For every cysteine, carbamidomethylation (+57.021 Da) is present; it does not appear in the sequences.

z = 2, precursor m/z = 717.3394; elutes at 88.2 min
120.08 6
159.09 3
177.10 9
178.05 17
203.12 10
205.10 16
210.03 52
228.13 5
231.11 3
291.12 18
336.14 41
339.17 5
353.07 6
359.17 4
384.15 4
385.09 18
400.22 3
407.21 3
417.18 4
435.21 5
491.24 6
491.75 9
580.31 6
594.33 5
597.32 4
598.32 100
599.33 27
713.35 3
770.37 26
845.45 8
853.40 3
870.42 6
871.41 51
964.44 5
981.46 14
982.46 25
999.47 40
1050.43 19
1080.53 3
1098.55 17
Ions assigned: 400.22 -> y4, 598.32 -> y6, 713.35 -> y7, 770.37 -> y8, 871.41 -> y9, 999.47 -> y10, 1098.55 -> y11, 205.10 -> b2, 336.14 -> b3, 435.21 -> b4, 580.31 -> y6-H2O, 853.40 -> y9-H2O, 981.46 -> y10-H2O, 982.46 -> y10-NH3, 491.24 -> y10-H2O 2+, 1080.53 -> y11-H2O, 177.10 -> a2, 407.21 -> a4, 203.12 -> int(MV-CO), 228.13 -> int(VQ), 231.11 -> int(MV), 359.17 -> int(MVQ), 120.08 -> Imm-F
Match: GFMVQTGDPTGTGR[Label:13C(6)15N(4)], 99%
Mods: a heavy SILAC label on R14 | Molecular formula: C53[13C]6H94N14[15N]4O21S | Calculated monoisotopic mass: 1432.6644 Da | Precursor error: -0.1 ppm | Share of listed intensity explained: 66% | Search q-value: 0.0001 | From protein: Peptidyl-prolyl cis-trans isomerase-like 3 (PPIL3, Q9H2H8) | Location: 48-61

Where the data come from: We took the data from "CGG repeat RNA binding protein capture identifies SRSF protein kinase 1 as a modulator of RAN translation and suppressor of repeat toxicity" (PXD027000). Species of origin: Homo sapiens. Protein digestion was performed with trypsin. MS instrument: Orbitrap Fusion | fragmentation: HCD.